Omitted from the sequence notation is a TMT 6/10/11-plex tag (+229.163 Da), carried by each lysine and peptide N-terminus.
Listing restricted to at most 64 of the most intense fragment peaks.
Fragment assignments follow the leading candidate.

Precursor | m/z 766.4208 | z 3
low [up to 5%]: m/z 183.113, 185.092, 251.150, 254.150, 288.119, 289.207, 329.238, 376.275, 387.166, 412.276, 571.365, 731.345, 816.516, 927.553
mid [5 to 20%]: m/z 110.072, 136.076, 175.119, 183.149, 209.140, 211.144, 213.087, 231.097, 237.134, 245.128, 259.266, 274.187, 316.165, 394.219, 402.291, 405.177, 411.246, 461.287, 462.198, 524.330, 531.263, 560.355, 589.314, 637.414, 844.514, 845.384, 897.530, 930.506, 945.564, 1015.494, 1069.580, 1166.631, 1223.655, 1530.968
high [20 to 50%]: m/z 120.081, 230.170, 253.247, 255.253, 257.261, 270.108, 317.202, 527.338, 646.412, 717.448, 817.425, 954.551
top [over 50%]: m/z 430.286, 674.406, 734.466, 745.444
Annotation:
mz,ion
110.07,immonium H
120.08,immonium F
136.08,immonium Y
175.12,y1
183.15,int(LP-CO)
185.09,int(PD-CO)
209.14,int(HV-CO)
211.14,int(LP)
213.09,int(PD)
230.17,intact tag
231.10,int(TE)
237.13,int(HV)
245.13,int(PF)
251.15,int(IH)
270.11,int(GPD)
274.19,y2
288.12,int(TEG)
289.21,a1
316.17,int(PFA)
317.20,b1
394.22,y3-NH3
402.29,a2
411.25,y3
412.28,b2-H2O
430.29,b2
461.29,int(PLIH)
524.33,y4
527.34,b3
560.36,int(PLIHV)
637.41,y5
646.41,a4
674.41,b4
717.45,a5
734.47,y6
745.44,b5
816.52,a6
844.51,b6
897.53,y7
927.55,b7-H2O
945.56,b7
954.55,y8
1069.58,y9
1166.63,y10
1223.66,y11
Match: SLPFAVTEGPDGYPLIHVR
Certainty: 99%
Mods: only the fixed ones
Molecular formula: C104[13C]4H166N25[15N]O29
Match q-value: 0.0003
Neutral mass: 2296.241 Da
Apparently also in the isolation window: ASSNLDLFGFGINAENNQR (3+, m/z 766.06): y4 531.26, b4 589.31, y6 731.35, b6 817.43, y7 845.38, b7 930.51, y9 1015.49

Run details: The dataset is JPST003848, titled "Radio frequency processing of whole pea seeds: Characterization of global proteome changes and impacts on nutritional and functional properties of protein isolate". The sample was obtained from Lathyrus oleraceus subsp. oleraceus. Sample conditions: material: seed protein isolate. Digestion enzyme: trypsin. MS/MS acquired on Q Exactive.